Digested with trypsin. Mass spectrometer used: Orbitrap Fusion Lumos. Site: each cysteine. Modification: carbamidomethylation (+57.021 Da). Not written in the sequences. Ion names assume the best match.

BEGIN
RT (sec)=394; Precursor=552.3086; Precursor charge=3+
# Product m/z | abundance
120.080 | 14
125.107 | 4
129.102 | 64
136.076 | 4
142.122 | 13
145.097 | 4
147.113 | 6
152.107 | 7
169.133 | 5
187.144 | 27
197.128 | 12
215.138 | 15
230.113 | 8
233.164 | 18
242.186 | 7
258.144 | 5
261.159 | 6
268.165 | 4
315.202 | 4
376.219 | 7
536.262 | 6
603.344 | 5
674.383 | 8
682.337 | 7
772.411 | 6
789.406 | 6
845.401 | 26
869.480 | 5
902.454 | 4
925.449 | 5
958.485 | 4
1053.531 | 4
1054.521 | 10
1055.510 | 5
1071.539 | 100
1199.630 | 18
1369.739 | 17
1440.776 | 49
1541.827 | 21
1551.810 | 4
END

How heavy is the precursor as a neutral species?
The m/z less the proton mass (1.00728), all multiplied by 3, is 1653.904 Da.

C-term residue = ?
Lysine, written K.

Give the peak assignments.
147.113 y1
376.219 y3
603.344 y5
674.383 y6
789.406 y7
1071.539 y10
1199.630 y11
1369.739 y13
1440.776 y14
1541.827 y15
215.138 b2
129.102 y1-18
258.144 y2-17
1053.531 y10-18
1054.521 y10-17
197.128 b2-18
268.165 b3-18
187.144 a2
230.113 int TQ
242.186 int LK

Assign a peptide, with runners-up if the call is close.
LTAGLKPGQDANLTQK
Assignment confidence: confident
Other possibilities: -

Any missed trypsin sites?
None present.

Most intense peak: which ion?
The signal at m/z 1071.539 is annotated y10: the last 10 residues (PGQDANLTQK), charge 1+.

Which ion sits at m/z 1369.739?
m/z 1369.739, ion y13, the last 13 residues (GLKPGQDANLTQK), charge 1+.